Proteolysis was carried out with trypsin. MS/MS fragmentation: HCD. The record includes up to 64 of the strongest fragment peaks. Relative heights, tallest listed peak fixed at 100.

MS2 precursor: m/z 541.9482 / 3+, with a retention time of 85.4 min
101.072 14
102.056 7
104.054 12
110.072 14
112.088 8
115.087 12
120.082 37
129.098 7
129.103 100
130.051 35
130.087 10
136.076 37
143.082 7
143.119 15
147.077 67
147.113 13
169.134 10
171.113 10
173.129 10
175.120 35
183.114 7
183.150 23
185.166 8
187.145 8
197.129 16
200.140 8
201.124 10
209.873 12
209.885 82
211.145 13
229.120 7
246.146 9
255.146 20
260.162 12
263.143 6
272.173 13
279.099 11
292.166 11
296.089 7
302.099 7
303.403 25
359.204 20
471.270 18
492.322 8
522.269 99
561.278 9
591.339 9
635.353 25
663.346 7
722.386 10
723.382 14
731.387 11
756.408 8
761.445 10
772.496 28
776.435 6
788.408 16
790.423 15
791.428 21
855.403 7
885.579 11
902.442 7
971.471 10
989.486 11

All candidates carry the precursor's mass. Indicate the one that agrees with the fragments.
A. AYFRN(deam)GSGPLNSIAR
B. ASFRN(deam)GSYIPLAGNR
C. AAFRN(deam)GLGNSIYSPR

Pick C, AAFRN(deam)GLGNSIYSPR.

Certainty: fairly high
Matched peaks:
  175.120 y1
  272.173 y2
  359.204 y3
  522.269 y4
  635.353 y5
  722.386 y6
  143.082 b2
  561.278 b5
  731.387 b7
  788.408 b8
  989.486 b10
  255.146 y2-NH3
  971.471 b10-H2O
  115.087 a2
  112.088 R-NH3 immonium
  120.082 F immonium
  136.076 Y immonium